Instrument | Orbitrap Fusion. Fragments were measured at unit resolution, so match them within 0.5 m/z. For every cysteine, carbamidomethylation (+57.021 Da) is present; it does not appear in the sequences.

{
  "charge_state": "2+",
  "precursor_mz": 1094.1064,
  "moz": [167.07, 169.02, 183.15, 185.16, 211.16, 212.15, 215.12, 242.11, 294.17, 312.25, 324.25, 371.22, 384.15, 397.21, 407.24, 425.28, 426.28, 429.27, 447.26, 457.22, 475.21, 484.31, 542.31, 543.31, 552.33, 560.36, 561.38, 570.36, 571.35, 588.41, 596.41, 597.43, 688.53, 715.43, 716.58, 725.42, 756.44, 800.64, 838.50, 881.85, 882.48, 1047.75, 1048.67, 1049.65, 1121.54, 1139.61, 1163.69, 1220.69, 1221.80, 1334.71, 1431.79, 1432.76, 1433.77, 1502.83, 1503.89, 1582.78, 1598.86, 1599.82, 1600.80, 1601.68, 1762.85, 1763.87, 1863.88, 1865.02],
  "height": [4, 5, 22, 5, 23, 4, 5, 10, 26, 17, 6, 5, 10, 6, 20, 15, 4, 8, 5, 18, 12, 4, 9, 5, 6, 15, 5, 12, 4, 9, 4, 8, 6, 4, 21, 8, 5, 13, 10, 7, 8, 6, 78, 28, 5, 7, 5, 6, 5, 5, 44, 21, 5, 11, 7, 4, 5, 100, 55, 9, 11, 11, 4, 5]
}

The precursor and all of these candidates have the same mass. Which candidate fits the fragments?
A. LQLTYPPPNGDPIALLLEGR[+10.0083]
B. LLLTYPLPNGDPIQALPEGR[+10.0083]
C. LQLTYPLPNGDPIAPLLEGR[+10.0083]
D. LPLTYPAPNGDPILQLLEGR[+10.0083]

Answer: D

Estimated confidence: 0.99
Explained peaks:
1599.82  y15
1048.67  y9
1600.80  y15 isotope
1431.79  y13
1049.65  y9 isotope
211.16  b2
183.15  a2
716.58  y13++
1432.76  y13 isotope
407.24  b4-H2O
425.28  b4
560.36  a5
800.64  y15++
570.36  b5-H2O
1502.83  y14
1762.85  y16
1763.87  y16 isotope
838.50  y7
242.11  y2
588.41  b5
725.42  y6
597.43  y5
1503.89  y14 isotope
1139.61  b11
397.21  a4
324.25  b3
1220.69  y11
1865.02  y17 isotope
371.22  y3
185.16  y1
756.44  b7
1221.80  y11 isotope
1334.71  y12
1163.69  y10
1121.54  b11-H2O
167.07  y1-H2O
1582.78  y15-NH3
426.28  b4 isotope
1863.88  y17
484.31  y4